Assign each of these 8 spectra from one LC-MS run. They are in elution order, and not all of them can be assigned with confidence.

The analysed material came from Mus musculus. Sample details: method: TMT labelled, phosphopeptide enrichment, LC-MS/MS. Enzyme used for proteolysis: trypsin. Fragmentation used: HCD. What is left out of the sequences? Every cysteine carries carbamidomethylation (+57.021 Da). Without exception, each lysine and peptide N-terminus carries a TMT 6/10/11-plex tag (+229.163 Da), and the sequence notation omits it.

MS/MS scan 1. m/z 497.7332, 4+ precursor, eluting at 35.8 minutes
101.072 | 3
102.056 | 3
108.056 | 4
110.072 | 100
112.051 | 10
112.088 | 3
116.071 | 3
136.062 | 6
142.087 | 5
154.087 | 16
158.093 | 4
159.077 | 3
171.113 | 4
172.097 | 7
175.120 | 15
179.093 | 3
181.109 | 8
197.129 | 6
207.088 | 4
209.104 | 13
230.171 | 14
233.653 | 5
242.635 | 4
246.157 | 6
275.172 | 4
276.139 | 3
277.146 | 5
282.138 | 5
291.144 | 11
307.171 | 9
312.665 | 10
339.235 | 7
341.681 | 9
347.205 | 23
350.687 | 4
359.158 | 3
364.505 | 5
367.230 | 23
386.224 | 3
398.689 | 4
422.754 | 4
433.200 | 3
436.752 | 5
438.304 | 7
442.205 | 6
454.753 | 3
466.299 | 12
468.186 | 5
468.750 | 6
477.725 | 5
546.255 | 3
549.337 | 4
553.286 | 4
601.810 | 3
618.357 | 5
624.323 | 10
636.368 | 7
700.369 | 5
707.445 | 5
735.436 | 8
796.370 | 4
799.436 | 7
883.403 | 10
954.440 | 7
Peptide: HVM(ox)SVHASGDAS(ph)HTAR
P(correct): 0.98
Chemical formula: C75[13C]4H128N26[15N]O29PS | Error: +5.2 ppm | Bond coverage: 10 of 15 | Protein: Band 4.1-like protein 3 (Epb41l3, Q9WV92) | Stretches of unproven order: A7-S12
Annotated peaks:
101.072 | 3 unassigned
102.056 | 3 unassigned
108.056 | 4 unassigned
110.072 | 100 imm. H
112.051 | 10 unassigned
112.088 | 3 imm. R-17
116.071 | 3 unassigned
136.062 | 6 unassigned
142.087 | 5 unassigned
154.087 | 16 unassigned
158.093 | 4 y1-17
159.077 | 3 internal AS
171.113 | 4 unassigned
172.097 | 7 unassigned
175.120 | 15 y1
179.093 | 3 unassigned
181.109 | 8 internal HA-28
197.129 | 6 unassigned
207.088 | 4 unassigned
209.104 | 13 internal HA
230.171 | 14 whole tag
233.653 | 5 b2^2
242.635 | 4 y4^2
246.157 | 6 y2
275.172 | 4 unassigned
276.139 | 3 unassigned
277.146 | 5 y5-98^2
282.138 | 5 unassigned
291.144 | 11 unassigned
307.171 | 9 b3^2
312.665 | 10 y6-98^2
339.235 | 7 a1
341.681 | 9 b4-18^2
347.205 | 23 y3
350.687 | 4 b4^2
359.158 | 3 unassigned
364.505 | 5 unassigned
367.230 | 23 b1
386.224 | 3 unassigned
398.689 | 4 y8-98^2
422.754 | 4 unassigned
433.200 | 3 unassigned
436.752 | 5 unassigned
438.304 | 7 a2
442.205 | 6 y9-98^2
454.753 | 3 unassigned
466.299 | 12 b2
468.186 | 5 unassigned
468.750 | 6 b6^2
477.725 | 5 y10-98^2
546.255 | 3 y11-98^2
549.337 | 4 b3-64
553.286 | 4 y5-98
601.810 | 3 unassigned
618.357 | 5 unassigned
624.323 | 10 y6-98
636.368 | 7 b4-64
700.369 | 5 b4
707.445 | 5 unassigned
735.436 | 8 b5-64
796.370 | 4 y8-98
799.436 | 7 b5
883.403 | 10 y9-98
954.440 | 7 y10-98

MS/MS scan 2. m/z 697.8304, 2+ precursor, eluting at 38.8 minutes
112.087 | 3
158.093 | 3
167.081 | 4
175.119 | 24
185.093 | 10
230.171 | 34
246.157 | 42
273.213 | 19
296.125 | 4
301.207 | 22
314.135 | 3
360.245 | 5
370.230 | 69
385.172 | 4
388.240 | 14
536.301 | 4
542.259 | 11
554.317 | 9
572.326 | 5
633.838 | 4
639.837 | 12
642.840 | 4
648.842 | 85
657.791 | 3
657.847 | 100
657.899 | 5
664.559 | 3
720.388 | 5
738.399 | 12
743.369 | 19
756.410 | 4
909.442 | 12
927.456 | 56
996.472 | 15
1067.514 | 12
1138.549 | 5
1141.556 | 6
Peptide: AS(ph)PSPSPSEAR
P(correct): 0.75
Alternatives: ASPS(ph)PSPSEAR, probability 0.15; ASPSPS(ph)PSEAR, probability 0.05
Positional isomers that this scan does not fully resolve.
Protein: Proline-rich transmembrane protein 2 (Prrt2, E9PUL5)
Annotated peaks for the leading candidate:
112.087 | 3 imm. R-17
158.093 | 3 y1-17
167.081 | 4 internal PS-18
175.119 | 24 y1
185.093 | 10 internal PS
230.171 | 34 whole tag
246.157 | 42 y2
273.213 | 19 a1
296.125 | 4 internal PSE-18
301.207 | 22 b1
314.135 | 3 internal PSE
360.245 | 5 unassigned
370.230 | 69 b2-98
385.172 | 4 internal PSEA
388.240 | 14 unassigned
536.301 | 4 unassigned
542.259 | 11 y5-17
554.317 | 9 b4-98
572.326 | 5 unassigned
633.838 | 4 unassigned
639.837 | 12 unassigned
642.840 | 4 unassigned
648.842 | 85 parent-98^2
657.791 | 3 unassigned
657.847 | 100 unassigned
657.899 | 5 unassigned
664.559 | 3 unassigned
720.388 | 5 unassigned
738.399 | 12 b6-98
743.369 | 19 y7
756.410 | 4 unassigned
909.442 | 12 y9-18
927.456 | 56 y9
996.472 | 15 y10-98
1067.514 | 12 unassigned
1138.549 | 5 unassigned
1141.556 | 6 unassigned

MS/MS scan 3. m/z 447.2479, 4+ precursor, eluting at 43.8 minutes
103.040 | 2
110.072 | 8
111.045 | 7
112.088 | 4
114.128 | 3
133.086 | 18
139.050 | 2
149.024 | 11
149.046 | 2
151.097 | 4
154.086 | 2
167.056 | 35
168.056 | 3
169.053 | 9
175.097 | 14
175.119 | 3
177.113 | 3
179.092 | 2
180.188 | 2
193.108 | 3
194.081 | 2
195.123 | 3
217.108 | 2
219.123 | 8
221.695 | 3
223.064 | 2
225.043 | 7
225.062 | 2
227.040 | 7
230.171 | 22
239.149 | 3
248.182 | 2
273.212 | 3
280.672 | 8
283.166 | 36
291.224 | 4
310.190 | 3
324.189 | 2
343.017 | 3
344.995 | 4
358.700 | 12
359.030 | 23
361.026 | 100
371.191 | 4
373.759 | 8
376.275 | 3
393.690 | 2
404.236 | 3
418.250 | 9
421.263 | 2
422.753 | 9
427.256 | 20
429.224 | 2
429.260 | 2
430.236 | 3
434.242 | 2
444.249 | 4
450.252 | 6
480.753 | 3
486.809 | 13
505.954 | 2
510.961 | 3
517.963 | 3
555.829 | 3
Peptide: SSRSS(ph)PELTRK
P(correct): 0.85
Chemical formula: C66[13C]8H131N20[15N]2O26P | Error: +4.1 ppm | Bond coverage: 6 of 10 | Protein: Serine/arginine repetitive matrix protein 2 (Srrm2, Q8BTI8) | Stretches of unproven order: S1-S2, P6-E7, L8-R10
Annotated peaks:
103.040 | 2 unassigned
110.072 | 8 unassigned
111.045 | 7 unassigned
112.088 | 4 imm. R-17
114.128 | 3 unassigned
133.086 | 18 unassigned
139.050 | 2 unassigned
149.024 | 11 unassigned
149.046 | 2 unassigned
151.097 | 4 unassigned
154.086 | 2 unassigned
167.056 | 35 unassigned
168.056 | 3 unassigned
169.053 | 9 unassigned
175.097 | 14 unassigned
175.119 | 3 unassigned
177.113 | 3 unassigned
179.092 | 2 unassigned
180.188 | 2 unassigned
193.108 | 3 unassigned
194.081 | 2 unassigned
195.123 | 3 unassigned
217.108 | 2 unassigned
219.123 | 8 unassigned
221.695 | 3 unassigned
223.064 | 2 unassigned
225.043 | 7 unassigned
225.062 | 2 unassigned
227.040 | 7 unassigned
230.171 | 22 whole tag
239.149 | 3 unassigned
248.182 | 2 unassigned
273.212 | 3 unassigned
280.672 | 8 b3^2
283.166 | 36 unassigned
291.224 | 4 unassigned
310.190 | 3 unassigned
324.189 | 2 b4^2
343.017 | 3 unassigned
344.995 | 4 unassigned
358.700 | 12 b5-98^2
359.030 | 23 unassigned
361.026 | 100 unassigned
371.191 | 4 unassigned
373.759 | 8 y4^2
376.275 | 3 y1
393.690 | 2 unassigned
404.236 | 3 b2
418.250 | 9 unassigned
421.263 | 2 unassigned
422.753 | 9 parent-98^4
427.256 | 20 unassigned
429.224 | 2 unassigned
429.260 | 2 unassigned
430.236 | 3 unassigned
434.242 | 2 unassigned
444.249 | 4 unassigned
450.252 | 6 unassigned
480.753 | 3 unassigned
486.809 | 13 y6^2
505.954 | 2 unassigned
510.961 | 3 unassigned
517.963 | 3 unassigned
555.829 | 3 unassigned

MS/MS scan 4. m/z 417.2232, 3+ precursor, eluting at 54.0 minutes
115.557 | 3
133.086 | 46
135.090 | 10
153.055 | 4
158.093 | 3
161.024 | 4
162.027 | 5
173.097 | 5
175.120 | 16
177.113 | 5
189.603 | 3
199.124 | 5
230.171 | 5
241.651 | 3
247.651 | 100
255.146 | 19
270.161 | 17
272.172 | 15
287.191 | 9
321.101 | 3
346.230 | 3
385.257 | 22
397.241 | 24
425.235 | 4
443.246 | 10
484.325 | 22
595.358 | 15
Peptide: GSS(ph)PQVLPR
P(correct): 0.70
Alternatives: GS(ph)SPQVLPR, probability 0.30
Positional isomers that this scan does not fully resolve.
Protein: Immunoglobulin superfamily member 11 (Igsf11, P0C673)
Annotated peaks for the leading candidate:
115.557 | 3 unassigned
133.086 | 46 unassigned
135.090 | 10 unassigned
153.055 | 4 unassigned
158.093 | 3 y1-17
161.024 | 4 unassigned
162.027 | 5 unassigned
173.097 | 5 unassigned
175.120 | 16 y1
177.113 | 5 unassigned
189.603 | 3 unassigned
199.124 | 5 unassigned
230.171 | 5 whole tag
241.651 | 3 unassigned
247.651 | 100 unassigned
255.146 | 19 y2-17
270.161 | 17 unassigned
272.172 | 15 y2
287.191 | 9 b1
321.101 | 3 unassigned
346.230 | 3 a2
385.257 | 22 y3
397.241 | 24 unassigned
425.235 | 4 unassigned
443.246 | 10 b3-98
484.325 | 22 y4
595.358 | 15 y5-17

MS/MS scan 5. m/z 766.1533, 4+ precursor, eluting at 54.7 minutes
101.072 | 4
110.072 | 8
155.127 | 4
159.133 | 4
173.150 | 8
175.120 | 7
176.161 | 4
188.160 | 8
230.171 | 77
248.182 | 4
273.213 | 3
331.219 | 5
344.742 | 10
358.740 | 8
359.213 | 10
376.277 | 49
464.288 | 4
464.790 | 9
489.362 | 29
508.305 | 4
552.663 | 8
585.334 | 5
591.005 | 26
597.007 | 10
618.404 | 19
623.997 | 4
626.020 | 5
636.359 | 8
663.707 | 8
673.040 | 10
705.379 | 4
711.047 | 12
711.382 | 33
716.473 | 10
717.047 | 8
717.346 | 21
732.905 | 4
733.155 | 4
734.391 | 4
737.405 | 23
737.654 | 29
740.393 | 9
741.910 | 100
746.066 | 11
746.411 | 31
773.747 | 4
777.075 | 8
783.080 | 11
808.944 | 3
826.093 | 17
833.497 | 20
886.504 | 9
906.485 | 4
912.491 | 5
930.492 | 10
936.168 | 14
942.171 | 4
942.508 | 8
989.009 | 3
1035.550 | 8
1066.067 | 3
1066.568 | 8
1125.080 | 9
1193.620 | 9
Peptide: EKPNSGGTKS(ph)DSASDSQEIK
P(correct): 0.35
Alternatives: EKPNS(ph)GGTKSDSASDSQEIK, probability 0.25; EKPNSGGT(ph)KSDSASDSQEIK, probability 0.20; EKPNSGGTKSDS(ph)ASDSQEIK, probability 0.10
Positional isomers that this scan does not fully resolve.
Protein: Glycylpeptide N-tetradecanoyltransferase 2 (Nmt2, O70311)
Annotated peaks for the leading candidate:
101.072 | 4 imm. Q
110.072 | 8 unassigned
155.127 | 4 unassigned
159.133 | 4 unassigned
173.150 | 8 unassigned
175.120 | 7 unassigned
176.161 | 4 unassigned
188.160 | 8 unassigned
230.171 | 77 whole tag
248.182 | 4 unassigned
273.213 | 3 unassigned
331.219 | 5 a1
344.742 | 10 unassigned
358.740 | 8 b2^2
359.213 | 10 b1
376.277 | 49 y1
464.288 | 4 b4^2
464.790 | 9 unassigned
489.362 | 29 y2
508.305 | 4 unassigned
552.663 | 8 unassigned
585.334 | 5 unassigned
591.005 | 26 unassigned
597.007 | 10 unassigned
618.404 | 19 y3
623.997 | 4 unassigned
626.020 | 5 unassigned
636.359 | 8 unassigned
663.707 | 8 unassigned
673.040 | 10 unassigned
705.379 | 4 unassigned
711.047 | 12 unassigned
711.382 | 33 unassigned
716.473 | 10 b2
717.047 | 8 unassigned
717.346 | 21 unassigned
732.905 | 4 unassigned
733.155 | 4 unassigned
734.391 | 4 unassigned
737.405 | 23 unassigned
737.654 | 29 unassigned
740.393 | 9 unassigned
741.910 | 100 unassigned
746.066 | 11 unassigned
746.411 | 31 unassigned
773.747 | 4 unassigned
777.075 | 8 unassigned
783.080 | 11 unassigned
808.944 | 3 unassigned
826.093 | 17 unassigned
833.497 | 20 y5
886.504 | 9 unassigned
906.485 | 4 unassigned
912.491 | 5 unassigned
930.492 | 10 unassigned
936.168 | 14 unassigned
942.171 | 4 unassigned
942.508 | 8 unassigned
989.009 | 3 unassigned
1035.550 | 8 y7
1066.067 | 3 b15-98^2
1066.568 | 8 b15-98^2 13C
1125.080 | 9 unassigned
1193.620 | 9 y9

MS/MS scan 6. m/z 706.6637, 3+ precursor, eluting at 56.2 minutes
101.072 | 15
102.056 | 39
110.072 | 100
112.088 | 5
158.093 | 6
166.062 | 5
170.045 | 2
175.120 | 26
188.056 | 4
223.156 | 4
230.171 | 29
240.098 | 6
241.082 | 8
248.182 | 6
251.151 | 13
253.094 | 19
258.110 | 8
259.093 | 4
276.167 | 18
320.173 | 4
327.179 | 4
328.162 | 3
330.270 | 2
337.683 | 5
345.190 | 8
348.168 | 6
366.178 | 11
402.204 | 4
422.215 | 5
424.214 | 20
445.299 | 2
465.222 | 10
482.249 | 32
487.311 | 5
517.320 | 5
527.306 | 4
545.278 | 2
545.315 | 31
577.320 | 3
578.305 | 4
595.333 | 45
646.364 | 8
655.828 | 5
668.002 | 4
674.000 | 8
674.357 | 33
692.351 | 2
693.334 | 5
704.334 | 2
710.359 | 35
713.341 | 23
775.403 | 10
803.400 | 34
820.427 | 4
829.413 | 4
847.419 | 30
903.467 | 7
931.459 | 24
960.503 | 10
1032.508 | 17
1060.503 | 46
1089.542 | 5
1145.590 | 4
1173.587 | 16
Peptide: HDLHY(ph)HFT(ph)ARYIR
P(correct): 0.45
Alternatives: HDLHYHFT(ph)ARY(ph)IR, probability 0.35; HDLHY(ph)HFTARY(ph)IR, probability 0.05
Positional isomers that this scan does not fully resolve.
Protein: Contactin-associated protein 1 (Cntnap1, O54991)
Annotated peaks for the leading candidate:
101.072 | 15 unassigned
102.056 | 39 unassigned
110.072 | 100 imm. H
112.088 | 5 imm. R-17
158.093 | 6 y1-17
166.062 | 5 unassigned
170.045 | 2 unassigned
175.120 | 26 y1
188.056 | 4 unassigned
223.156 | 4 unassigned
230.171 | 29 whole tag
240.098 | 6 unassigned
241.082 | 8 unassigned
248.182 | 6 unassigned
251.151 | 13 unassigned
253.094 | 19 unassigned
258.110 | 8 unassigned
259.093 | 4 unassigned
276.167 | 18 unassigned
320.173 | 4 unassigned
327.179 | 4 unassigned
328.162 | 3 unassigned
330.270 | 2 unassigned
337.683 | 5 unassigned
345.190 | 8 unassigned
348.168 | 6 unassigned
366.178 | 11 internal DLH
402.204 | 4 unassigned
422.215 | 5 unassigned
424.214 | 20 unassigned
445.299 | 2 unassigned
465.222 | 10 unassigned
482.249 | 32 b2
487.311 | 5 unassigned
517.320 | 5 unassigned
527.306 | 4 unassigned
545.278 | 2 unassigned
545.315 | 31 unassigned
577.320 | 3 b3-18
578.305 | 4 unassigned
595.333 | 45 b3
646.364 | 8 unassigned
655.828 | 5 unassigned
668.002 | 4 unassigned
674.000 | 8 parent-98^3
674.357 | 33 unassigned
692.351 | 2 unassigned
693.334 | 5 unassigned
704.334 | 2 unassigned
710.359 | 35 unassigned
713.341 | 23 y10-98^2
775.403 | 10 unassigned
803.400 | 34 unassigned
820.427 | 4 unassigned
829.413 | 4 unassigned
847.419 | 30 unassigned
903.467 | 7 unassigned
931.459 | 24 unassigned
960.503 | 10 unassigned
1032.508 | 17 unassigned
1060.503 | 46 unassigned
1089.542 | 5 unassigned
1145.590 | 4 unassigned
1173.587 | 16 unassigned

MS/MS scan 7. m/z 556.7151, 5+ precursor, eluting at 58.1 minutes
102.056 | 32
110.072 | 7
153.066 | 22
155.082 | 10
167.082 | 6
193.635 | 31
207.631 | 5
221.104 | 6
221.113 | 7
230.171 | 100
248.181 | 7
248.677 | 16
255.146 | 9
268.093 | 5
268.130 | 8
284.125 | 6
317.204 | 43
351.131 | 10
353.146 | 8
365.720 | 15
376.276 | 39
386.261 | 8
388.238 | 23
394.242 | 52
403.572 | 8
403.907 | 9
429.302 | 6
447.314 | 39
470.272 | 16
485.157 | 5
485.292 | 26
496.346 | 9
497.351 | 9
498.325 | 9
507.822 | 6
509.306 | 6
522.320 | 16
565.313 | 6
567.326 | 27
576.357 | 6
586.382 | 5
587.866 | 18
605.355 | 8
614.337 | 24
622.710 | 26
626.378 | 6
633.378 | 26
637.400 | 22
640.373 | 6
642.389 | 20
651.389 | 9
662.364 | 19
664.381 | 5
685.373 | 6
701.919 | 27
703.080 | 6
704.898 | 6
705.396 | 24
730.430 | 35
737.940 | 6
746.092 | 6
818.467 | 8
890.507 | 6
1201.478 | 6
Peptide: SPAEAKS(ph)PAEVKSPGEAK
P(correct): 0.99
Chemical formula: C108[13C]16H208N25[15N]4O39P | Error: +1.8 ppm | Bond coverage: 12 of 17 | Protein: Neurofilament heavy polypeptide (Nefh, P19246) | Stretches of unproven order: P2-A3, K6-A9, K12-S13
Annotated peaks:
102.056 | 32 imm. E
110.072 | 7 unassigned
153.066 | 22 unassigned
155.082 | 10 unassigned
167.082 | 6 unassigned
193.635 | 31 unassigned
207.631 | 5 unassigned
221.104 | 6 unassigned
221.113 | 7 unassigned
230.171 | 100 whole tag
248.181 | 7 unassigned
248.677 | 16 unassigned
255.146 | 9 unassigned
268.093 | 5 unassigned
268.130 | 8 unassigned
284.125 | 6 internal PGE
317.204 | 43 b1
351.131 | 10 unassigned
353.146 | 8 unassigned
365.720 | 15 y5^2
376.276 | 39 y1
386.261 | 8 a2
388.238 | 23 unassigned
394.242 | 52 unassigned
403.572 | 8 unassigned
403.907 | 9 unassigned
429.302 | 6 y2-18
447.314 | 39 y2
470.272 | 16 unassigned
485.157 | 5 unassigned
485.292 | 26 b3
496.346 | 9 unassigned
497.351 | 9 unassigned
498.325 | 9 unassigned
507.822 | 6 unassigned
509.306 | 6 unassigned
522.320 | 16 unassigned
565.313 | 6 unassigned
567.326 | 27 unassigned
576.357 | 6 y3
586.382 | 5 unassigned
587.866 | 18 y7^2
605.355 | 8 unassigned
614.337 | 24 b4
622.710 | 26 unassigned
626.378 | 6 unassigned
633.378 | 26 y4
637.400 | 22 y8^2
640.373 | 6 b9-98^2
642.389 | 20 unassigned
651.389 | 9 unassigned
662.364 | 19 unassigned
664.381 | 5 unassigned
685.373 | 6 b5
701.919 | 27 y9^2
703.080 | 6 unassigned
704.898 | 6 b10-98^2
705.396 | 24 unassigned
730.430 | 35 y5
737.940 | 6 unassigned
746.092 | 6 unassigned
818.467 | 8 unassigned
890.507 | 6 unassigned
1201.478 | 6 unassigned

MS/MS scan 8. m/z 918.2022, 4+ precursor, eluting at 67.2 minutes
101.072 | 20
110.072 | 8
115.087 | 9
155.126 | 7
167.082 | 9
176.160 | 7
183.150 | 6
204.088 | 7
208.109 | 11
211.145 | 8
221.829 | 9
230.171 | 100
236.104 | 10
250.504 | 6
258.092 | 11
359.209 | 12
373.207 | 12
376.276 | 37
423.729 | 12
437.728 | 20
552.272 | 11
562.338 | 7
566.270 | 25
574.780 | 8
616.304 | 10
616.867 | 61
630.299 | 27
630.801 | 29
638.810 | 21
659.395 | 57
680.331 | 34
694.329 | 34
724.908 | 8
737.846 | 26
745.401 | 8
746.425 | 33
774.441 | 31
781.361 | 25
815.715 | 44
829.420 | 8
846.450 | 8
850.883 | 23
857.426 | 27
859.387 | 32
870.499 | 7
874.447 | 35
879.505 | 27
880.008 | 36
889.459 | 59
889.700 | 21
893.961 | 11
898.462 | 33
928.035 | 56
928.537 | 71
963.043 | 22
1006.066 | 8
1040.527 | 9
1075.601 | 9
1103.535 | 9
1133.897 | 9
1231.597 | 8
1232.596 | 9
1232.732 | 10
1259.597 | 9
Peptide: TREEEPCQQSSSS(ph)PPLVTDKESPGEK
P(correct): 0.90
Alternatives: TREEEPCQQSSS(ph)SPPLVTDKESPGEK, probability 0.10
Positional isomers that this scan does not fully resolve.
Chemical formula: C142[13C]12H253N37[15N]3O58PS | Error: -1.4 ppm | Bond coverage: 16 of 25 | Stretches of unproven order: T1-E4, P6-C7, S12-S13, P15-L16, T18-D19, K20-E21, G24-E25
Annotated peaks for the leading candidate:
101.072 | 20 imm. Q
110.072 | 8 unassigned
115.087 | 9 unassigned
155.126 | 7 unassigned
167.082 | 9 unassigned
176.160 | 7 unassigned
183.150 | 6 internal PL-28
204.088 | 7 unassigned
208.109 | 11 unassigned
211.145 | 8 internal PL
221.829 | 9 unassigned
230.171 | 100 whole tag
236.104 | 10 unassigned
250.504 | 6 unassigned
258.092 | 11 internal PC
359.209 | 12 unassigned
373.207 | 12 b4^2
376.276 | 37 y1
423.729 | 12 unassigned
437.728 | 20 b5^2
552.272 | 11 unassigned
562.338 | 7 y3
566.270 | 25 b7^2
574.780 | 8 unassigned
616.304 | 10 unassigned
616.867 | 61 y7^2
630.299 | 27 b8^2
630.801 | 29 b8^2 13C
638.810 | 21 unassigned
659.395 | 57 y4
680.331 | 34 unassigned
694.329 | 34 b9^2
724.908 | 8 y9^2
737.846 | 26 b10^2
745.401 | 8 b4
746.425 | 33 y5
774.441 | 31 y10^2
781.361 | 25 b11^2
815.715 | 44 unassigned
829.420 | 8 unassigned
846.450 | 8 a5
850.883 | 23 unassigned
857.426 | 27 b5-17
859.387 | 32 b13-98^2
870.499 | 7 y12-18^2
874.447 | 35 b5
879.505 | 27 y12^2
880.008 | 36 y12^2 13C
889.459 | 59 unassigned
889.700 | 21 unassigned
893.961 | 11 unassigned
898.462 | 33 unassigned
928.035 | 56 y13^2
928.537 | 71 y13^2 13C
963.043 | 22 unassigned
1006.066 | 8 y15-98^2
1040.527 | 9 unassigned
1075.601 | 9 unassigned
1103.535 | 9 unassigned
1133.897 | 9 unassigned
1231.597 | 8 a8
1232.596 | 9 a8 13C
1232.732 | 10 y7
1259.597 | 9 b8